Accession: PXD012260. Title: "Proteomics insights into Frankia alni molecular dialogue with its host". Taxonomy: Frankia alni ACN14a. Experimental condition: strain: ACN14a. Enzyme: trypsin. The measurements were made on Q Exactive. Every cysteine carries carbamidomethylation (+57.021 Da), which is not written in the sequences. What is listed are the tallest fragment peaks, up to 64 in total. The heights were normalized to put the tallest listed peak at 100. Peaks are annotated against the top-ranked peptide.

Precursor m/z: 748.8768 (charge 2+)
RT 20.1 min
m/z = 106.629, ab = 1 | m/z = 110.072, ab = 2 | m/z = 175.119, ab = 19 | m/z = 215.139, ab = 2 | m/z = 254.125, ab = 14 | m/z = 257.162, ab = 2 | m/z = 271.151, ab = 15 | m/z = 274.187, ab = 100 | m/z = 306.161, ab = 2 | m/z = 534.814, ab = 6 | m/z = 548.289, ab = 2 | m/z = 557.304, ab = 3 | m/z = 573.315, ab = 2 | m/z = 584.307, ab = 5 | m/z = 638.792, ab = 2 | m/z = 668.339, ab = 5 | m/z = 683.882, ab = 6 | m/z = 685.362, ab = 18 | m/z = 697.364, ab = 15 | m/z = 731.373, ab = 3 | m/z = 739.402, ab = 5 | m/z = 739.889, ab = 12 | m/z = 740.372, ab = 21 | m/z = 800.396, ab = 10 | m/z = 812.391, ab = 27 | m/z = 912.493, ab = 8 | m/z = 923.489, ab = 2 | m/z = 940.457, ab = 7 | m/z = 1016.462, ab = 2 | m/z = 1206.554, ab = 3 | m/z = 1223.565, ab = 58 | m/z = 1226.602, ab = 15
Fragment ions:
* 175.119 = y1
* 274.187 = y2
* 557.304 = y5
* 685.362 = y6
* 800.396 = y7
* 1016.462 = y9
* 1226.602 = y11
* 271.151 = b2
* 697.364 = b6
* 812.391 = b7
* 940.457 = b8
* 1223.565 = b11
* 257.162 = y2-NH3
* 668.339 = y6-NH3
* 254.125 = b2-NH3
* 215.139 = internal LT
Peptide matches: {"NRPLTDDQPADVR": 0.99}
Chemical formula: C61H101N21O23
Explained intensity: 80%
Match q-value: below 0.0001
Protein match: Epoxide hydrolase (FRAAL3661, Q0RJK8)
Residues: 227-239
Measured neutral mass: 1495.739 Da